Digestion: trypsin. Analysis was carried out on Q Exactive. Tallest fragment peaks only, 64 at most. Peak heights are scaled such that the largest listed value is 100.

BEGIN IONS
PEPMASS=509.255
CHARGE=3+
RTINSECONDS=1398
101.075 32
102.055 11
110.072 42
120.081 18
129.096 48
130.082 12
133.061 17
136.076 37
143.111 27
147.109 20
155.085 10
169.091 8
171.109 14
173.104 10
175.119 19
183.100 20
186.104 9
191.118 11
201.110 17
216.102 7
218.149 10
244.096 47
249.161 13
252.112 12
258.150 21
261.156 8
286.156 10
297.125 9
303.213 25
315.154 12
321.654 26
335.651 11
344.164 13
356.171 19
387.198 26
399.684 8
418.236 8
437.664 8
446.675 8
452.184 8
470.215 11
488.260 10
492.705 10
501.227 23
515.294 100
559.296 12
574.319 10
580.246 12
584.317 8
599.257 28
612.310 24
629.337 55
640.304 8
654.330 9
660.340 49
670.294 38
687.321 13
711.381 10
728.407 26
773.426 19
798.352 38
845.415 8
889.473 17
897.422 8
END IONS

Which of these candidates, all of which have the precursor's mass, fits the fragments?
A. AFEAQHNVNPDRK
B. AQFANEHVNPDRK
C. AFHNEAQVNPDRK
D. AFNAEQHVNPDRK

The answer is C. Matching the b and y ions to the spectrum gives 10 for A, 9 for B, 15 for C and 10 for D.

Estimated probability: 99%
Assigned peaks: 515.294 y4; 629.337 y5; 110.072 immonium H; 670.294 b6; 798.352 b7; 599.257 b5; 728.407 y6; 303.213 y2; 612.310 y5-NH3; 258.150 y4 2+; 356.171 b3; 120.081 immonium F; 201.110 y3-NH3 2+; 102.055 immonium E; 191.118 a2; 335.651 b6 2+; 470.215 b4; 711.381 y6-NH3; 654.330 y11 2+; 399.684 b7 2+; 418.236 y3; 897.422 b8